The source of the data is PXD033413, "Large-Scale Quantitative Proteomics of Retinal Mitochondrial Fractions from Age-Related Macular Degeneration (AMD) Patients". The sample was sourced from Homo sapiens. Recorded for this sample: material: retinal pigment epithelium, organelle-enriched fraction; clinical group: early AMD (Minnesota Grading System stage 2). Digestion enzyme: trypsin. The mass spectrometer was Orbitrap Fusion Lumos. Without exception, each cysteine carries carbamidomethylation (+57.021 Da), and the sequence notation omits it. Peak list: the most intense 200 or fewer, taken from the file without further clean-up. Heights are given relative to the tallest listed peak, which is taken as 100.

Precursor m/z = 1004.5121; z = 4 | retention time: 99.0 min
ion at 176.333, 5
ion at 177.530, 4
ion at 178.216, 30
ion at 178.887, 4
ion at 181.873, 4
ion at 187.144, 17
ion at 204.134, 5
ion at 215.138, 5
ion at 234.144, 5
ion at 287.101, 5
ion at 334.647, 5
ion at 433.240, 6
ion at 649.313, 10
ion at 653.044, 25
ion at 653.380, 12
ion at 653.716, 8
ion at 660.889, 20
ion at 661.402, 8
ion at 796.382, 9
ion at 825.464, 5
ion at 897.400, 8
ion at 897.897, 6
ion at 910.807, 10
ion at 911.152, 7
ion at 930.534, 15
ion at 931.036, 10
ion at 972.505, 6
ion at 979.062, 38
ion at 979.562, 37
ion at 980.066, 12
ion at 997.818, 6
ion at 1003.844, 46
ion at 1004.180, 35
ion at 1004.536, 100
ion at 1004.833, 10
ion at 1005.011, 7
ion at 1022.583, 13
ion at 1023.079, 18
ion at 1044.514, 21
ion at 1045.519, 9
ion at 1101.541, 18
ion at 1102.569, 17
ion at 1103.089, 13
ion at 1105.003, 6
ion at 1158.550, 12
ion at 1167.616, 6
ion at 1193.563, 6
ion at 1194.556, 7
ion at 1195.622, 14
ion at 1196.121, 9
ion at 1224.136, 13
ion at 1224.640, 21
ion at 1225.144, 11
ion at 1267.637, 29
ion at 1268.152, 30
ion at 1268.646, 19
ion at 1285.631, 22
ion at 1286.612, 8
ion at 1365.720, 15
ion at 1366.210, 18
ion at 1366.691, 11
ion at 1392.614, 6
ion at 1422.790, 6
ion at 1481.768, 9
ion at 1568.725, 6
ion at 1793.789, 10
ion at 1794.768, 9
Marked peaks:
* 660.889 = y12^2
* 825.464 = y15^2
* 930.534 = y17^2
* 979.062 = y18^2
* 653.044 = y18^3
* 1022.583 = y19^2
* 1195.622 = y22^2
* 1224.136 = y23^2
* 1267.637 = y24^2
* 1365.720 = y26^2
* 910.807 = y26^3
* 1044.514 = b10
* 1101.541 = b11
* 1285.631 = b13
* 1481.768 = b15
* 187.144 = int(LT-CO)
* 215.138 = int(LT)
* 653.380 = y18^3+i
* 653.716 = y18^3+2i
* 931.036 = y17^2+i
* 979.562 = y18^2+i
* 980.066 = y18^2+2i
* 1023.079 = y19^2+i
* 1045.519 = b10+i
* 1196.121 = y22^2+i
* 1224.640 = y23^2+i
* 1225.144 = y23^2+2i
* 1366.210 = y26^2+i
Candidates:
* RGPLSQNGSFGPSPVSGGECSPPLTVEPPVRPLSATLNR, 90%
Modified residues: only the fixed ones; Formula: C173H280N52O56S; Theoretical neutral mass: 4014.0381 Da; Intensity explained: 48%; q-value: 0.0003; Organism: Homo sapiens; Observed mass: 4014.019 Da; Residues whose order the peaks leave open: R1-F10, P12-S13, P14-V15, G18-C20, P23-L24, T25-E27, P28-R39